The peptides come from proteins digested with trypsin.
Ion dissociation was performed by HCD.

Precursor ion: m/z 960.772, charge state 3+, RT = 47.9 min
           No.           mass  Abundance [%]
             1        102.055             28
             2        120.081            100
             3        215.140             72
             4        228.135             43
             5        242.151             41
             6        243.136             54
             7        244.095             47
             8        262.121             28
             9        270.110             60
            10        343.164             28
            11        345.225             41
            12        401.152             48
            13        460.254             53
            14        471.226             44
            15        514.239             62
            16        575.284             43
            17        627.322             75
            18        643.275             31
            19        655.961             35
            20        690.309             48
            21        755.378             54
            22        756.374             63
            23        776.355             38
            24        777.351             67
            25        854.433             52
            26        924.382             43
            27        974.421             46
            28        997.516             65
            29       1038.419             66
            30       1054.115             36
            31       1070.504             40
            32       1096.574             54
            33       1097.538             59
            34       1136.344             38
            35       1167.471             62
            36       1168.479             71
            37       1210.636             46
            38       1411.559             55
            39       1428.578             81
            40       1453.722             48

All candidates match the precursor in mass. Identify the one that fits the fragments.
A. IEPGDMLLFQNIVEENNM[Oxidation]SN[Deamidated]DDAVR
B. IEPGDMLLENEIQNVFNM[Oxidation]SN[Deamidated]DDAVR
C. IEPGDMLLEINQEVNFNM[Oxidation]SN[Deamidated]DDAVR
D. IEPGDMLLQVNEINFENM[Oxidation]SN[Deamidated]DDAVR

Which one? D, IEPGDMLLQVNEINFENM[Oxidation]SN[Deamidated]DDAVR.

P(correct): 98%
Ion assignments: 102.06 = imm(E), 120.08 = imm(F), 215.14 = a2, 228.14 = QV internal, 242.15 = LQ internal, 243.14 = b2, 244.10 = NE internal, 262.12 = NF internal, 270.11 = PGD internal, 343.16 = VNE internal, 345.23 = y3, 401.15 = PGDM internal, 460.25 = y4, 471.23 = QVNE internal, 514.24 = PGDML internal, 575.28 = y5, 627.32 = PGDMLL internal, 643.28 = b6, 690.31 = y6, 756.37 = b7, 777.35 = y7, 924.38 = y8, 974.42 = y9-CH4SO, 997.52 = b9, 1038.42 = y9, 1096.57 = b10, 1167.47 = y10, 1168.48 = y10 13C, 1210.64 = b11, 1411.56 = y12-NH3, 1428.58 = y12